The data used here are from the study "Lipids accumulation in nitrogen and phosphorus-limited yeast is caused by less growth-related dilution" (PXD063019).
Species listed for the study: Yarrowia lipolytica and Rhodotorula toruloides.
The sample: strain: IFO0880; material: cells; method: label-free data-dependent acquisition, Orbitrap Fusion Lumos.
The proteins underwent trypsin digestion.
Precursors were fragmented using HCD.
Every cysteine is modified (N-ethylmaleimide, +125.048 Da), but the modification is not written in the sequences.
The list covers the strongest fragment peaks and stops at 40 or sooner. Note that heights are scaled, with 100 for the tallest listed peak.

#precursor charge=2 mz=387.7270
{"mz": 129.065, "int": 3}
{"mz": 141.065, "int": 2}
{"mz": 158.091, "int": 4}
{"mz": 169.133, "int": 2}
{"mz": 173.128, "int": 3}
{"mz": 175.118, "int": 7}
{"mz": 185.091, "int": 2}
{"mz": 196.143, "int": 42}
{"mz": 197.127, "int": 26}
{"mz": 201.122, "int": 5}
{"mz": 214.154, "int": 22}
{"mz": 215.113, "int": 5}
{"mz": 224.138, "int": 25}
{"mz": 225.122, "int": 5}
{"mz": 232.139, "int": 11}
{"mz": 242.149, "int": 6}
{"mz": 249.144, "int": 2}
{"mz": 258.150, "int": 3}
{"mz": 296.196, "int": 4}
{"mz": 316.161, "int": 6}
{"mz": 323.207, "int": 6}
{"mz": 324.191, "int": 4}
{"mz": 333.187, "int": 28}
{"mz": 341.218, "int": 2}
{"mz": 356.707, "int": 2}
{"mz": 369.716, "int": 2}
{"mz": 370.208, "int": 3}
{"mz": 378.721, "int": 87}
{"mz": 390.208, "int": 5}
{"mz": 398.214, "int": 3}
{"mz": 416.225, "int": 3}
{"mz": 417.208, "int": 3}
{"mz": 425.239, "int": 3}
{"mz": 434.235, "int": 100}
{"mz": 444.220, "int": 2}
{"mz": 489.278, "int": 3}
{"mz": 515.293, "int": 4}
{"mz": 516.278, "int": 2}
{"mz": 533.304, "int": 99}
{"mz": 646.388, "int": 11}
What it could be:
1. QLVTTGR | 65%
2. QIVTTGR | 35%
These differ only by I and L, which have the same mass.
Assignments (top candidate):
158.091 → y1-NH3
173.128 → internal-VT-CO
175.118 → y1
201.122 → internal-VT
214.154 → a2
215.113 → y2-NH3
224.138 → b2-H2O
225.122 → b2-NH3
232.139 → y2
242.149 → b2
258.150 → y5-H2O²⁺
316.161 → y3-NH3
323.207 → b3-H2O
324.191 → b3-NH3
333.187 → y3
341.218 → b3
378.721 → p-H2O²⁺
416.225 → y4-H2O
417.208 → y4-NH3
425.239 → b4-NH3
434.235 → y4
515.293 → y5-H2O
516.278 → y5-NH3
533.304 → y5
646.388 → y6